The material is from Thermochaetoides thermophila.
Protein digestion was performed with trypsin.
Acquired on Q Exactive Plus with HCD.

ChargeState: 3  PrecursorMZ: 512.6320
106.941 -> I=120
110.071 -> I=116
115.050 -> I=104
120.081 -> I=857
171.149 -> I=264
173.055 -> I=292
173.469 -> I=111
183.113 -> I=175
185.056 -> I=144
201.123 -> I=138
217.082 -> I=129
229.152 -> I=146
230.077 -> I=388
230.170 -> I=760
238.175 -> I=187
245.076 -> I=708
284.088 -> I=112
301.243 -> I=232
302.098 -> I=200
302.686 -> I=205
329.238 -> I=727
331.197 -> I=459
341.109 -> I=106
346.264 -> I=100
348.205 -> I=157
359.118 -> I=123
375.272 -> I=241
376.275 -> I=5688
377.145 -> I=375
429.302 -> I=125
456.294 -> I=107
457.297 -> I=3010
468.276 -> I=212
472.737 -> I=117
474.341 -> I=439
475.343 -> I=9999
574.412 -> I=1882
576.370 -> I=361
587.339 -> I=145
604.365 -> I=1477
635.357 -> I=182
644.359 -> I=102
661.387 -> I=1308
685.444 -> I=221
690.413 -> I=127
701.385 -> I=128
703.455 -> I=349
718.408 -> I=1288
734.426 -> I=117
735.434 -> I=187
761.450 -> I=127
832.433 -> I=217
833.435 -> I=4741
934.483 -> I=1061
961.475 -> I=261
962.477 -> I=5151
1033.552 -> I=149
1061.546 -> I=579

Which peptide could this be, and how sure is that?
[TMT6plex]-VQFGGDEVVK[TMT6plex] [0.99]

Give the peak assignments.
{"376.275": "y1+", "475.343": "y2+", "238.175": "y2++", "574.412": "y3+", "703.455": "y4+", "329.238": "b1+", "457.297": "b2+", "604.365": "b3+", "661.387": "b4+", "718.408": "b5+", "833.435": "b6+", "962.477": "b7+", "1061.546": "b8+", "685.444": "y4-H2O+", "587.339": "b3-NH3+", "644.359": "b4-NH3+", "701.385": "b5-NH3+", "301.243": "a1+", "429.302": "a2+", "576.370": "a3+", "690.413": "a5+", "934.483": "a7+", "1033.552": "a8+", "115.050": "int. GG", "173.055": "int. GD", "217.082": "int. DE-CO", "230.077": "int. GGD", "245.076": "int. DE", "284.088": "int. GDE-H2O", "302.098": "int. GDE", "359.118": "int. GGDE", "377.145": "int. FGGD", "120.081": "imm. F", "230.170": "intact tag"}

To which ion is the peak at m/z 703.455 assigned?
m/z: 703.455 | Ion: y4+ | Description: the last 4 residues (EVVK), charge 1+